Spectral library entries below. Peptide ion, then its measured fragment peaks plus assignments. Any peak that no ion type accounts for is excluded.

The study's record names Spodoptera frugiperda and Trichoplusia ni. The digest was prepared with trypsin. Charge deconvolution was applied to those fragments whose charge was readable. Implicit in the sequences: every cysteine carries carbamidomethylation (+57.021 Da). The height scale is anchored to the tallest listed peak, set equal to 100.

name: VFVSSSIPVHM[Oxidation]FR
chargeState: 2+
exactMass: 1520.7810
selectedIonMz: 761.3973
productMz: [110.07, 112.09, 120.08, 158.09, 175.12, 219.15, 247.14, 316.17, 334.18, 346.21, 401.71, 415.23, 433.24, 469.22, 542.28, 606.28, 738.40, 785.38, 802.40, 851.49, 915.48, 938.52, 1002.51, 1025.55, 1089.55, 1112.58, 1176.59, 1211.65, 1275.65]
relInt: [9, 4, 64, 6, 52, 84, 94, 9, 10, 11, 9, 7, 8, 4, 5, 7, 100, 5, 69, 10, 7, 16, 8, 19, 8, 47, 20, 13, 7]
label: ["H immonium", "R-NH3 immonium", "F immonium", "y1-NH3", "y1", "a2", "b2", "int(FVS-H2O)", "int(FVS)", "b3", "y6^2+", "b4-H2O", "b4", "y3", "y4-CH4SO", "y4", "y6-CH4SO", "y6-NH3", "y6", "y7-CH4SO", "y7", "y8-CH4SO", "y8", "y9-CH4SO", "y9", "y10-CH4SO", "y10", "y11-CH4SO", "y11"]
Posterior probability: 99%

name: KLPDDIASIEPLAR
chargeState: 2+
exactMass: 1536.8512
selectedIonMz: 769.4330
productMz: [158.09, 173.13, 175.12, 183.15, 185.09, 201.12, 211.14, 213.09, 214.19, 224.18, 225.16, 229.12, 242.19, 246.16, 328.11, 439.27, 441.20, 456.29, 512.24, 569.29, 585.34, 599.26, 698.42, 785.45, 856.49, 969.57, 1084.60, 1199.63, 1278.67, 1296.68, 1409.76]
relInt: [4, 5, 29, 3, 10, 8, 3, 18, 3, 9, 5, 4, 11, 4, 80, 7, 22, 45, 11, 3, 19, 4, 16, 55, 85, 28, 29, 22, 4, 100, 7]
label: ["y1-NH3", "int(SI-CO)", "y1", "int(LP-CO)", "int(PD-CO)", "int(SI)", "int(LP)", "int(PD)", "a2", "b2-H2O", "b2-NH3", "int(DI)", "b2", "y2", "int(PDD)", "y4-NH3", "int(LPDD)", "y4", "int(PDDIA)", "b5", "y5", "int(PDDIAS)", "y6", "y7", "y8", "y9", "y10", "y11", "y12-H2O", "y12", "y13"]
Posterior probability: 99%

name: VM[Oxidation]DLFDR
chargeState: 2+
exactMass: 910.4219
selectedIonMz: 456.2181
productMz: [112.09, 120.08, 158.09, 175.12, 183.11, 247.11, 290.14, 362.14, 420.19, 424.22, 437.21, 550.30, 648.30, 665.33, 748.36, 812.36]
relInt: [8, 40, 13, 100, 26, 8, 8, 7, 9, 6, 29, 45, 6, 55, 48, 10]
label: ["R-NH3 immonium", "F immonium", "y1-NH3", "y1", "b2-CH4SO", "b2", "y2", "b3", "y3-NH3", "p-CH4SO^2+", "y3", "y4", "y5-NH3", "y5", "y6-CH4SO", "y6"]
Posterior probability: 99%

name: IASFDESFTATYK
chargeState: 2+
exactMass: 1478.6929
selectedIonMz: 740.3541
productMz: [120.08, 129.10, 130.09, 131.08, 136.08, 147.11, 157.13, 159.08, 173.09, 185.13, 189.09, 199.07, 207.11, 217.08, 235.11, 244.17, 245.08, 254.15, 263.10, 272.16, 310.17, 318.15, 336.16, 350.13, 392.15, 411.22, 464.25, 479.18, 482.26, 583.31, 730.38, 799.39, 817.41, 928.43, 946.45, 1043.47, 1061.48, 1208.55, 1277.57, 1295.58, 1366.62]
relInt: [66, 28, 17, 5, 18, 35, 100, 13, 4, 97, 5, 4, 78, 5, 23, 9, 13, 23, 12, 25, 32, 6, 4, 19, 5, 33, 5, 7, 25, 30, 21, 4, 39, 9, 31, 4, 56, 16, 6, 33, 16]
label: ["F immonium", "y1-H2O", "y1-NH3", "int(AS-CO)", "Y immonium", "y1", "a2", "int(AS)", "int(TA)", "b2", "int(ES-CO)", "int(ES-H2O)", "int(SF-CO)", "int(ES)", "int(SF)", "a3", "int(DE)", "b3-H2O", "int(FD)", "b3", "y2", "int(SFT-H2O)", "int(SFT)", "int(SFD)", "int(FDE)", "y3", "y4-H2O", "int(SFDE)", "y4", "y5", "y6", "y7-H2O", "y7", "y8-H2O", "y8", "y9-H2O", "y9", "y10", "y11-H2O", "y11", "y12"]
Posterior probability: 99%